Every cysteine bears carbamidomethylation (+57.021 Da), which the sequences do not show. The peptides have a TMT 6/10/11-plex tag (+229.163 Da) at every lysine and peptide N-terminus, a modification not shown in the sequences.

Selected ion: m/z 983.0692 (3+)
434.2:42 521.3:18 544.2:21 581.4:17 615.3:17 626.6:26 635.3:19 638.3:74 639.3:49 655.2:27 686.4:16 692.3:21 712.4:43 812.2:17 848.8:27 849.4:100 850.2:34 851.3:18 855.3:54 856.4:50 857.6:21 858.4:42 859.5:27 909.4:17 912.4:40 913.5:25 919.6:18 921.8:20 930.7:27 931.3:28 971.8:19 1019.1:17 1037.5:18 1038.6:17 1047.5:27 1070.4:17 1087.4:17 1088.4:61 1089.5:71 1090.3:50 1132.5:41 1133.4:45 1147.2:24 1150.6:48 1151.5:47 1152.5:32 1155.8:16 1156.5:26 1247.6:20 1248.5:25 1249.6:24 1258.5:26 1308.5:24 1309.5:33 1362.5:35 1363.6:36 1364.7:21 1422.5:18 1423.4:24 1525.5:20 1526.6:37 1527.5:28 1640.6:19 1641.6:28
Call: GAYGGGYGGYDDYN[Deamidated]GYNDGYGFGSDR, favoured; GAYGGGYGGYDDYNGYN[Deamidated]DGYGFGSDR, outside chance
These differ only in where the modification sits.
From protein: Heterogeneous nuclear ribonucleoprotein H (HNRNPH1, P31943)
Position in protein: 234-259
Measured neutral mass: 2946.186 Da
Marked peaks for the leading candidate:
434.2: y4
521.3: b3
544.2: y10 2+
581.4: y5
635.3: b5
638.3: y6
692.3: b6
849.4: b15 2+
855.3: b7
858.4: y8
859.5: y8 isotope
912.4: b8
913.5: b8 isotope
921.8: b16-H2O 2+
931.3: b16 2+
1070.4: y10-NH3
1087.4: y10
1132.5: b10
1155.8: b20 2+
1247.6: b11
1248.5: b22-H2O 2+
1362.5: b12
1363.6: b12 isotope
1422.5: y13
1525.5: b13
1640.6: b14

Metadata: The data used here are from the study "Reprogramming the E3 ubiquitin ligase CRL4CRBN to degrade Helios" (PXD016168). The analysed material came from Homo sapiens. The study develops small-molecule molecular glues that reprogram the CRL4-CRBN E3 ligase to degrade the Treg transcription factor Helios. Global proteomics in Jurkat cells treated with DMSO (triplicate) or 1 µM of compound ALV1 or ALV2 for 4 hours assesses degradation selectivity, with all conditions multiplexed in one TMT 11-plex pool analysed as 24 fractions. Experimental condition: run type: fraction series; strain: Jurkat; material: cells; health: T-cell acute lymphoblastic leukemia cell line; time: 4 hours; tmt channels: vehicle (DMSO) x3, ALV1 1 µM, ALV2 1 µM; fraction: 6. Cleaved with trypsin. Fragment spectra were generated by CID and measured on Orbitrap Fusion Lumos. Fragment tolerance: 0.5 m/z.